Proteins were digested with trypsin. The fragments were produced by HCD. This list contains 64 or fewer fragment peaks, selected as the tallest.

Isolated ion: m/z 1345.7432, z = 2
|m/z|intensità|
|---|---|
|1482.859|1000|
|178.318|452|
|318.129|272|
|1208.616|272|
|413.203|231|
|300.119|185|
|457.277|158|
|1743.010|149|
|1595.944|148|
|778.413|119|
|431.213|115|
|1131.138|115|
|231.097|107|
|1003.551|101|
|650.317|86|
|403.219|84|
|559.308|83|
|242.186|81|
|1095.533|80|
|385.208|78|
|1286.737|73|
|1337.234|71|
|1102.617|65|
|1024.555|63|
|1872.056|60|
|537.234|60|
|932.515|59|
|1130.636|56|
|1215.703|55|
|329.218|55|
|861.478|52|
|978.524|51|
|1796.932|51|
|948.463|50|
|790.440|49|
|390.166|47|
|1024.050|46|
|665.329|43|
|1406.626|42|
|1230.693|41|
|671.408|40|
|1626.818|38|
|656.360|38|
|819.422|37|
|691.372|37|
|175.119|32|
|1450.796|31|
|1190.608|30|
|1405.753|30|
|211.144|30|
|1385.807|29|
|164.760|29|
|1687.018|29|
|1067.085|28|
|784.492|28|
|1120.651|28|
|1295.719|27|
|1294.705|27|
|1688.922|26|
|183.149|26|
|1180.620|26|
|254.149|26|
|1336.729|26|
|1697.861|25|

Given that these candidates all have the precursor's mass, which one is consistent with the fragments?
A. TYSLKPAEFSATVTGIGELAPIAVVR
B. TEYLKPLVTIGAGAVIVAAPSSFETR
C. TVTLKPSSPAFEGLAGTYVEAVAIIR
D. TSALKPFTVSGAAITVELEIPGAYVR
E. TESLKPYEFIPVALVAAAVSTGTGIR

TESLKPYEFIPVALVAAAVSTGTGIR, candidate E. Tally of matched b and y ions: 1 for A, 5 for B, 1 for C, 1 for D and 25 for E.

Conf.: 99%
Peaks accounted for:
1482.86,y16
318.13,b3
1208.62,b10
413.20,b4-H2O
300.12,b3-H2O
457.28,int FIPV
1743.01,y18
1595.94,y17
431.21,b4
1131.14,y22++ iso1
231.10,b2
1003.55,y11
650.32,int PYEFI
403.22,a4
559.31,b5
242.19,int LK
1095.53,b9
1286.74,y14
1337.23,precursor-NH3++
1102.62,y12
1872.06,y19
537.23,int PYEF
932.52,y10
1130.64,y22++
1215.70,y13
329.22,int SLK
861.48,y9
948.46,b8
790.44,y8
390.17,int PYE
1230.69,y24++
656.36,b6
819.42,b7
691.37,y7
175.12,y1
1190.61,b10-H2O
211.14,int IP
1385.81,y15
183.15,int IP-CO
1180.62,a10
1336.73,precursor-H2O++